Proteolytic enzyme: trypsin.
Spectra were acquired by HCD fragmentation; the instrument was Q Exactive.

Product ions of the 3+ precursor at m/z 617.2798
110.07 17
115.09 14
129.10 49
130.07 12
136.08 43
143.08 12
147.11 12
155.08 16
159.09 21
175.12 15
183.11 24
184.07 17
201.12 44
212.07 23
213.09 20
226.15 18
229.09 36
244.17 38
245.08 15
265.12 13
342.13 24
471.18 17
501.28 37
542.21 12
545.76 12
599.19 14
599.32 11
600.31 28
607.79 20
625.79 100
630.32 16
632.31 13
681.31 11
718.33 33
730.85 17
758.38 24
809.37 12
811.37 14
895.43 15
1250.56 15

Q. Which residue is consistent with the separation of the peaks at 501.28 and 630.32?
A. The spacing comes out at 129.04. That corresponds to glutamate (E), residue mass 129.04.

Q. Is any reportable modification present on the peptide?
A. No, none to report.

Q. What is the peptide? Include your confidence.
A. {"NNWGQPEEHQEPSAAR": 0.99}

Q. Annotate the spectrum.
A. H immonium = 110.07; internal AA-CO = 115.09; internal AA = 143.08; W immonium = 159.09; y1 = 175.12; b2-NH3 = 212.07; b2 = 229.09; y5 = 501.28; y11(2+) = 625.79; y6 = 630.32; y12-NH3(2+) = 681.31; y13(2+) = 718.33; y7 = 758.38; y14(2+) = 811.37; y8 = 895.43; y11 = 1250.56

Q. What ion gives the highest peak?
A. m/z 625.79 represents y11(2+), namely the last 11 residues (PEEHQEPSAAR), charge 2+.

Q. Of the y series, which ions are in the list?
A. y1, y5, y6, y7, y8, y11, y13 and y14.

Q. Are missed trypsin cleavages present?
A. There are none.